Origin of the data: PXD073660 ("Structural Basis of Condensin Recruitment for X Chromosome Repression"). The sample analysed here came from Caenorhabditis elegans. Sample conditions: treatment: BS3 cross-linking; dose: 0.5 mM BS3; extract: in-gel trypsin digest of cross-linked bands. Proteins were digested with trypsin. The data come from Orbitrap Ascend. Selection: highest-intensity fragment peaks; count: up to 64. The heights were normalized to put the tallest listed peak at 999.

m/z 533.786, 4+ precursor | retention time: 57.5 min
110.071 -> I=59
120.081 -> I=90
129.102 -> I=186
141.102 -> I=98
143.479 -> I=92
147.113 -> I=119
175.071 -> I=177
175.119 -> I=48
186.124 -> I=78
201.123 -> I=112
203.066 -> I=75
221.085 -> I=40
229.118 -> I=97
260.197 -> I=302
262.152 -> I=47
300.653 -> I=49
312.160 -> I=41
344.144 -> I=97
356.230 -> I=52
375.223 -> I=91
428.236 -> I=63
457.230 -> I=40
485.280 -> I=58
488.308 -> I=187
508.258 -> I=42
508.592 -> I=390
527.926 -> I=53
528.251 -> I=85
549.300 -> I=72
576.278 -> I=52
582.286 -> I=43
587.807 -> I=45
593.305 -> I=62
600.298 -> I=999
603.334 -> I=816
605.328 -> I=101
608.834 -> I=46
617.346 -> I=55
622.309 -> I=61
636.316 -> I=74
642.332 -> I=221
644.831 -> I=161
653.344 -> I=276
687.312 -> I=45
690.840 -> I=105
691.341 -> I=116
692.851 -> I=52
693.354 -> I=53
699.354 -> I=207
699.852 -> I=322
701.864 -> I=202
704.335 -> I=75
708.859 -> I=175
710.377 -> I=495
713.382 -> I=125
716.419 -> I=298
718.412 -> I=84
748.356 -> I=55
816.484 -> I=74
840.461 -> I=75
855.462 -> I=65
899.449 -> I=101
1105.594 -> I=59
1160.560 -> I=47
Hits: {"K(cam)GIEDLGEKFNQLDLDLK": "50%", "(cam)-KGIEDLGEKFNQLDLDLK": "15%", "anything else": "35%"}
Neutral mass: 2131.115 Da
Annotated peaks (top candidate): 147.11 is y1, 260.20 is y2, 375.22 is y3, 488.31 is y4, 603.33 is y5, 716.42 is y6, 1105.59 is y9, 617.35 is y10^2, 710.38 is y12^2, 356.23 is b3, 600.30 is b5, 300.65 is b5^2, 713.38 is b6, 899.45 is b8, 587.81 is b10^2, 644.83 is b11^2, 708.86 is b12^2, 129.10 is y1-H2O, 608.83 is y10-NH3^2, 701.86 is y12-NH3^2, 582.29 is b5-H2O, 636.32 is b11-NH3^2, 699.85 is b12-H2O^2, 201.12 is internal DL-CO, 229.12 is internal DL, 344.14 is internal DLD, 457.23 is internal LDLD, 120.08 is F immonium